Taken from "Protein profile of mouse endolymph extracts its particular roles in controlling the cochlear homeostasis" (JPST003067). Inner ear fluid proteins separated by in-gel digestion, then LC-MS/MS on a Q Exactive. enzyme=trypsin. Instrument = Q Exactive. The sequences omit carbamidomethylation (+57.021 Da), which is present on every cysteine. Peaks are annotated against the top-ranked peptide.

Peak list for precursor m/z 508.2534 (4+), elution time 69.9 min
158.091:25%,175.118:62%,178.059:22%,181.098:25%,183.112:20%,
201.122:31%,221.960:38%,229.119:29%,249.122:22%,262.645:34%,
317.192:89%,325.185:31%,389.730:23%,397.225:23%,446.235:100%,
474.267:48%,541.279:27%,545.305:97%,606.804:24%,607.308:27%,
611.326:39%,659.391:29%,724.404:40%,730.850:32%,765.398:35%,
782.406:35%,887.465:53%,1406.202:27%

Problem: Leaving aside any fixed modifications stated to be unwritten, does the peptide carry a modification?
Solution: No, nothing to report.

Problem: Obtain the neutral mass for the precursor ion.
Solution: First m/z − 1.00728, then × 4: 2028.984 Da.

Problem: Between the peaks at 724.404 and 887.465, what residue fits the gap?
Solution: The residue mass of tyrosine (Y) is 163.063, which matches the gap of 163.061.

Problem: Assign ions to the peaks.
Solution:
175.118: y1
887.465: y7
474.267: y4
724.404: y6
611.326: y5
730.850: y12++
607.308: y10++ 13C
541.279: y9++
158.091: y1-NH3
606.804: y10++

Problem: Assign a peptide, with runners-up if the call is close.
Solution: KENPTTFMGHYLHEVAR
Certainty: near certain, 99%